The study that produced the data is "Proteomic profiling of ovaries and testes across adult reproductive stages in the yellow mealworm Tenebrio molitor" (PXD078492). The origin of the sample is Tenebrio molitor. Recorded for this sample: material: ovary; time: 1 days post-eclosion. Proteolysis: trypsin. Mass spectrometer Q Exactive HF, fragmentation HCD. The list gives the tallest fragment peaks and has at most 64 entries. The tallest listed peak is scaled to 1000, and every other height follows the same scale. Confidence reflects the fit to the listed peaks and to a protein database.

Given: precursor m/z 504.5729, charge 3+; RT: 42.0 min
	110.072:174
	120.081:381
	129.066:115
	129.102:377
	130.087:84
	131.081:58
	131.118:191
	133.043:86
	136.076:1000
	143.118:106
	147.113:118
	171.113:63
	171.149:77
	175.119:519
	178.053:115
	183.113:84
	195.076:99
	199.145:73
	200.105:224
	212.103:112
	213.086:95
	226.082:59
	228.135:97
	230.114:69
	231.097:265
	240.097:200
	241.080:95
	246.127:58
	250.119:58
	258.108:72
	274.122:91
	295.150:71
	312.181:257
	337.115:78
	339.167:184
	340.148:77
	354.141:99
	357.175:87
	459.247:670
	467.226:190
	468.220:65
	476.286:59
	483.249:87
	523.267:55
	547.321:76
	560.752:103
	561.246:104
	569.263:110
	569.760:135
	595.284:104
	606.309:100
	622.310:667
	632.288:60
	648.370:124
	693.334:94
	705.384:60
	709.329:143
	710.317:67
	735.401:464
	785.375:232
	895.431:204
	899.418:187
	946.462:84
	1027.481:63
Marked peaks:
imm H	110.072
imm F	120.081
imm Y	136.076
y1	175.119
int. VQ	228.135
a2	230.114
b2-18	240.097
b2-17	241.080
b2	258.108
y2-17	295.150
y2	312.181
b3-18	339.167
b3-17	340.148
b3	357.175
y3	459.247
b4-18	467.226
y8-17^2	569.760
b5-18	595.284
y4	622.310
b6-18	709.329
b6-17	710.317
y5	785.375
y6	899.418
y7	1027.481
Likeliest peptide: QEVQQNYYFHR, firm, 99%
Precursor mass error: +1.0 ppm
Share of listed intensity explained: 55%
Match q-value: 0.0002
Protein match: Uncharacterized protein (GEV33_011200, A0A8J6HC23)
Location: 1366-1376
Order not shown by the fragments: Q1-E2